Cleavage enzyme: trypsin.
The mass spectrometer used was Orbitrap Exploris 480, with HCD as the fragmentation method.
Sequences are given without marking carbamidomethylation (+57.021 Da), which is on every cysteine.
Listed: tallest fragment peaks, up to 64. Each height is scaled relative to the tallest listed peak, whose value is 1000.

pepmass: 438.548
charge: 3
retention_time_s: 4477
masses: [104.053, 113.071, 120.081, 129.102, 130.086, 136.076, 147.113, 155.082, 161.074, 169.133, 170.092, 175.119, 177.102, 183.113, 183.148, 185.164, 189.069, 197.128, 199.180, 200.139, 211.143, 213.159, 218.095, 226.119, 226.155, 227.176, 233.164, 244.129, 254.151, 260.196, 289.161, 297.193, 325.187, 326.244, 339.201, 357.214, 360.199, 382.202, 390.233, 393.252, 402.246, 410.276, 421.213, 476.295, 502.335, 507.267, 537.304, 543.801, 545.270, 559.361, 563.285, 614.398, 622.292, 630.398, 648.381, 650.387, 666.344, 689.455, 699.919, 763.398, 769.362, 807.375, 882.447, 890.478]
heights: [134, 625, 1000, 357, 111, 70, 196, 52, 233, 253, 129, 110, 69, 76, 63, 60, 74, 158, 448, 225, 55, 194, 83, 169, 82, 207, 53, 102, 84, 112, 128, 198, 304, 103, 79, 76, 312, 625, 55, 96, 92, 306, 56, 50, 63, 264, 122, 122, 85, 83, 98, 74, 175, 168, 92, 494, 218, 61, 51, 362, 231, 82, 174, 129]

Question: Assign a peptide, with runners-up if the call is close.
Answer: GMDKLFDFANR (99%)

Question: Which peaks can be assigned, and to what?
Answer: imm. M = 104.053; imm. F = 120.081; a(2) = 161.074; y(1) = 175.119; b(2) = 189.069; y(2) = 289.161; internal DKL = 357.214; y(3) = 360.199; y(4) = 507.267; b(5) = 545.270; y(9)^2 = 563.285; y(5) = 622.292; y(6) = 769.362; b(7) = 807.375; y(7) = 882.447

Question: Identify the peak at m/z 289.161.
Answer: m/z 289.161 is assigned as y(2), that is, the last 2 residues (NR), charge 1+.

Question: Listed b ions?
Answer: b2, b5 and b7.

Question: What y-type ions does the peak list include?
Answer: y1, y2, y3, y4, y5, y6, y7 and y9.